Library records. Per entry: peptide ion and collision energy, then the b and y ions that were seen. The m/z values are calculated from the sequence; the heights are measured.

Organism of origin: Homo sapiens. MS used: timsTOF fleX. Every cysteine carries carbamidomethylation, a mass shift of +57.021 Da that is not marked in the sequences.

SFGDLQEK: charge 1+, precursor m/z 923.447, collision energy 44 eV
404.214; 100 "y3" | 517.298; 72 "y4" | 648.299; 39 "b6" | 689.346; 78 "y6" | 777.341; 71 "b7"

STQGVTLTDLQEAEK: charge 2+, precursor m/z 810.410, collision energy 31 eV
317.146; 44 "b3" | 374.167; 69 "b4" | 473.235; 20 "b5" | 574.283; 56 "b6" | 687.367; 54 "b7" | 717.378; 100 "y6" | 933.452; 44 "y8" | 1016.526; 19 "b10" | 1046.536; 37 "y9" | 1144.584; 39 "b11" |
1147.584; 20 "y10" | 1246.652; 9 "y11" | 1473.707; 12 "b14"

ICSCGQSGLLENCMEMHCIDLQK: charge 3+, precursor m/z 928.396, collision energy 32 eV
503.282; 9 "y4" | 652.793; 84 "y10^2+" | 732.809; 57 "y11^2+" | 793.297; 46 "b7" | 1039.462; 100 "y17^2+" | 1103.492; 39 "y18^2+" | 1132.002; 42 "y19^2+" | 1255.534; 62 "y21^2+" | 1319.572; 66 "b12"

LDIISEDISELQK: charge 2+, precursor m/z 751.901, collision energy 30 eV
342.202; 64 "b3" | 517.298; 100 "y4" | 671.361; 71 "b6" | 899.472; 90 "b8" | 961.484; 52 "y8" | 1048.516; 100 "y9"

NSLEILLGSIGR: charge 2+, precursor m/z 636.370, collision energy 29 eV
315.166; 50 "b3" | 345.224; 32 "y3" | 432.257; 64 "y4" | 444.209; 30 "b4" | 489.278; 72 "y5" | 557.293; 56 "b5" | 602.362; 29 "y6" | 670.377; 34 "b6" | 715.446; 37 "y7" | 783.461; 38 "b7" |
828.530; 100 "y8" | 957.573; 36 "y9" | 1070.657; 23 "y10" | 1157.689; 28 "y11"

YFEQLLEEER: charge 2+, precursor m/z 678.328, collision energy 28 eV
311.139; 49 "b2" | 433.204; 54 "y3" | 562.247; 43 "y4" | 675.331; 64 "y5" | 788.415; 100 "y6" | 794.408; 54 "b6" | 916.473; 87 "y7" | 1045.516; 86 "y8"

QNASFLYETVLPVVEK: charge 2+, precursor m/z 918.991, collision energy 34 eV
375.224; 60 "y3" | 474.292; 49 "y4" | 571.345; 49 "y5" | 684.429; 72 "y6" | 783.497; 37 "y7" | 884.545; 100 "y8" | 953.436; 36 "b8" | 1153.552; 38 "b10" | 1176.651; 29 "y10"

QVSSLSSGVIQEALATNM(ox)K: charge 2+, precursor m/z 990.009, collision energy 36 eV
764.397; 51 "y7" | 845.436; 100 "b9" | 958.520; 71 "b10" | 1021.498; 39 "y9" | 1134.582; 33 "y10" | 1377.704; 32 "y13"

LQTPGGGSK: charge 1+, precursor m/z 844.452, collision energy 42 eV
343.198; 34 "b3" | 348.188; 41 "y4" | 502.262; 100 "y6" | 603.310; 22 "y7" | 698.347; 27 "b8"

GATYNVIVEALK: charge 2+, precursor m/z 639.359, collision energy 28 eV
393.177; 75 "b4" | 507.220; 74 "b5" | 771.497; 100 "y7" | 885.540; 67 "y8" | 1048.604; 45 "y9" | 1149.651; 74 "y10"

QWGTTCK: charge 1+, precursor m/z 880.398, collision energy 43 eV
307.143; 35 "y2" | 372.167; 100 "b3" | 473.214; 66 "b4" | 509.239; 73 "y4" | 566.260; 48 "y5" | 574.262; 48 "b5" | 734.293; 55 "b6" | 752.340; 71 "y6"

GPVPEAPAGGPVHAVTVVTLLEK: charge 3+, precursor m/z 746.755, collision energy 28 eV
254.150; 91 "b3" | 480.245; 51 "b5" | 551.282; 40 "b6" | 603.371; 48 "y5" | 776.394; 39 "b9" | 795.964; 51 "y16^2+" | 818.446; 66 "b18^2+" | 844.491; 73 "y17^2+" | 880.009; 81 "y18^2+" | 993.057; 100 "y20^2+" |
1042.591; 87 "y21^2+"

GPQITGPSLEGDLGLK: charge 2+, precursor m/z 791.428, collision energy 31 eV
283.140; 68 "b3" | 396.224; 100 "b4" | 430.302; 19 "y4" | 497.272; 73 "b5" | 554.293; 59 "b6" | 602.351; 57 "y6" | 731.393; 21 "y7" | 738.378; 54 "b8" | 844.477; 46 "y8" | 851.462; 37 "b9" |
931.509; 31 "y9" | 980.505; 18 "b10" | 1028.562; 46 "y10" | 1085.584; 52 "y11" | 1152.553; 31 "b12" | 1186.631; 47 "y12" | 1299.715; 7 "y13"